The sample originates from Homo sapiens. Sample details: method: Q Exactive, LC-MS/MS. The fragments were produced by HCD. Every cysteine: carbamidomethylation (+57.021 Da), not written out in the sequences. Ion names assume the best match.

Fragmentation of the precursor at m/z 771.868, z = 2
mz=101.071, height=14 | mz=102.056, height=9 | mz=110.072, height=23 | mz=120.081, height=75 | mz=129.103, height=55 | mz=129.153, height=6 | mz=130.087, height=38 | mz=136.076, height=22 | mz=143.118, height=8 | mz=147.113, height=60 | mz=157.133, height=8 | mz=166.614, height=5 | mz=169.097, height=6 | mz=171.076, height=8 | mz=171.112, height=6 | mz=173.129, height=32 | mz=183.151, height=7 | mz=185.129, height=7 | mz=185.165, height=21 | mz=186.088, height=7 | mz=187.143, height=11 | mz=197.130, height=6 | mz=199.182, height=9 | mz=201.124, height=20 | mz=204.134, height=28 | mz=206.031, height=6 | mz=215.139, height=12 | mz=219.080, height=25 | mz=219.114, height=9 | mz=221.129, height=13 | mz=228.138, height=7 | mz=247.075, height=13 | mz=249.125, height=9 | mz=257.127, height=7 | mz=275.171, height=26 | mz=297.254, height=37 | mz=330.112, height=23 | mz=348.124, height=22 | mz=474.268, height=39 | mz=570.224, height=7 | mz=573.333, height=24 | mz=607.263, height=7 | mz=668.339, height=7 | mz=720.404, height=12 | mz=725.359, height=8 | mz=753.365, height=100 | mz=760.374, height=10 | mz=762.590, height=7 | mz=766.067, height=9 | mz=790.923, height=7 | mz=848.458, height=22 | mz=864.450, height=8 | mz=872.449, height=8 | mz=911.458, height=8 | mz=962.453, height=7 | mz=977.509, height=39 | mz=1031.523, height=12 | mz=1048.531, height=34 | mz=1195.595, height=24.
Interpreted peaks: 147.113 -> y1+ +K; 204.134 -> y2+ +G; 275.171 -> y3+ +A; 474.268 -> y5+ +AQ; 573.333 -> y6+ +V; 720.404 -> y7+ +F; 848.458 -> y8+ +Q; 977.509 -> y9+ +E; 1048.531 -> y10+ +A; 1195.595 -> y11+ +F; 247.075 -> b2+ +DM; 348.124 -> b3+ +T; 129.103 -> y1-H2O+; 130.087 -> y1-NH3+; 1031.523 -> y10-NH3+; 330.112 -> b3-H2O+; 219.080 -> a2+; 143.118 -> internal VA-CO; 171.112 -> internal VA; 219.114 -> internal FA; 221.129 -> internal TF-CO; 249.125 -> internal TF; 101.071 -> immonium Q; 102.056 -> immonium E; 120.081 -> immonium F
Candidate: DMTFAEQFVAQAGK
Confidence in the match: very strong, 99%
Mods: none; Formula: C68H103N17O22S; Monoisotopic mass: 1541.7184 Da; Share of listed intensity explained: 58%; Protein's organism: Homo sapiens; Order not fixed by the main ion series: D1-M2, A10-Q11